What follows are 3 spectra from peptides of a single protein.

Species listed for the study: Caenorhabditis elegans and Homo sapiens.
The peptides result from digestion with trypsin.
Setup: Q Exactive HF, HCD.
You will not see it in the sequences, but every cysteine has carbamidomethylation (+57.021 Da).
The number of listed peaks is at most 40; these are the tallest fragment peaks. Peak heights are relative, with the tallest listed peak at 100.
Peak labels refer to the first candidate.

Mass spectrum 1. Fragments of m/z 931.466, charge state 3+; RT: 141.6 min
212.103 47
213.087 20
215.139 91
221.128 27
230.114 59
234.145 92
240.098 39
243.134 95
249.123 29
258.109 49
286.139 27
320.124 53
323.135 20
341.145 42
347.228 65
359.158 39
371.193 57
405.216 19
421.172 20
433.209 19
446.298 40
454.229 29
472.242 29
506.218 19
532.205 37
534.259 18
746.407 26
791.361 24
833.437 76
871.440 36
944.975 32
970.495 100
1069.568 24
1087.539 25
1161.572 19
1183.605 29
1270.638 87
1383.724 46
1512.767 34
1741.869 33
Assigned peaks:
* 234.145 = y2 +SK
* 347.228 = y3 +L
* 446.298 = y4 +V
* 746.407 = y7 +AND
* 833.437 = y8 +S
* 970.495 = y9 +H
* 1069.568 = y10 +V
* 1183.605 = y11 +N
* 1270.638 = y12 +S
* 1383.724 = y13 +I
* 1512.767 = y14 +E
* 1741.869 = y16 +TQ
* 871.440 = y16^2+
* 944.975 = y17^2+ +F
* 1087.539 = y20^2+ +GDL
* 243.134 = b2 +IE
* 371.193 = b3 +Q
* 472.242 = b4 +T
* 791.361 = b7 +FGD
* 454.229 = b4-18
* 215.139 = a2
* 212.103 = int QT-18
* 221.128 = int TF-28
* 230.114 = int QT
* 240.098 = int EQ-18
* 249.123 = int TF
* 258.109 = int EQ
* 286.139 = int GDL
* 320.124 = int FGD
* 341.145 = int EQT-18
* 359.158 = int EQT
* 421.172 = int TFGD
* 433.209 = int FGDL
Match: IEQTFGDLFTQEISNVHSANDVLSK (confidence 99%)

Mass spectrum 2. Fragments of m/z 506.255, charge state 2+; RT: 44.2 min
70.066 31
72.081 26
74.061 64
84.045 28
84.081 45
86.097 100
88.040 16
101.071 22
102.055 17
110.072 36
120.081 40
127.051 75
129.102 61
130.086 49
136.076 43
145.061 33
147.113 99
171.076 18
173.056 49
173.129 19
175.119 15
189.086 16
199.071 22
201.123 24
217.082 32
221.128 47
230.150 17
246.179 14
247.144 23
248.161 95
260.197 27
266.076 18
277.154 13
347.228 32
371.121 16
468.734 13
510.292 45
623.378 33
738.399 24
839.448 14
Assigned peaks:
* 147.113 = y1 +K
* 248.161 = y2 +T
* 347.228 = y3 +V
* 510.292 = y4 +Y
* 623.378 = y5 +I
* 738.399 = y6 +D
* 839.448 = y7 +T
* 173.056 = b2 +GD
* 129.102 = y1-18
* 130.086 = y1-17
* 230.150 = y2-18
* 468.734 = y8-18^2+
* 371.121 = b4-18
* 145.061 = a2
* 173.129 = int VT-28
* 189.086 = int DT-28
* 199.071 = int DT-18
* 201.123 = int VT
* 217.082 = int DT
* 277.154 = int IY
* 72.081 = imm V
* 74.061 = imm T
* 84.081 = imm K-17
* 86.097 = imm L/I
* 88.040 = imm D
* 136.076 = imm Y
Match: GDTDIYVTK (confidence 99%)

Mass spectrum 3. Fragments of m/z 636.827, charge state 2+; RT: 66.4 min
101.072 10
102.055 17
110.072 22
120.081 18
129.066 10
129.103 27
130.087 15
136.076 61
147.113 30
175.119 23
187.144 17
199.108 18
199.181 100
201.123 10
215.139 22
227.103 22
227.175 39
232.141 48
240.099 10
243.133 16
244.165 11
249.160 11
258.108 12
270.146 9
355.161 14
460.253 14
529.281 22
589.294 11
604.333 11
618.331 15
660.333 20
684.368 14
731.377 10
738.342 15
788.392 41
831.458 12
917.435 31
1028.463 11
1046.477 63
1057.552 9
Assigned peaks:
* 175.119 = y1 +R
* 232.141 = y2 +G
* 460.253 = y4 +LD
* 589.294 = y5 +E
* 660.333 = y6 +A
* 731.377 = y7 +A
* 788.392 = y8 +G
* 917.435 = y9 +E
* 1046.477 = y10 +E
* 227.175 = b2 +II
* 1028.463 = y10-18
* 199.181 = a2
* 101.072 = int GA-28
* 129.066 = int GA
* 215.139 = int IE-28
* 240.099 = int EGA-18
* 243.133 = int IE
* 258.108 = int EGA
* 102.055 = imm E
Match: IIEEGAAELDGR (confidence 99%)

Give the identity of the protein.
Disks large homolog 1 (dlg-1, G5ECY0, Caenorhabditis elegans).

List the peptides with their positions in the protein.
GDTDIYVTK (386-394), IIEEGAAELDGR (395-406), IEQTFGDLFTQEISNVHSANDVLSK (925-949).

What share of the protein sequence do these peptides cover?
The covered part amounts to 46 of 967 residues (5%).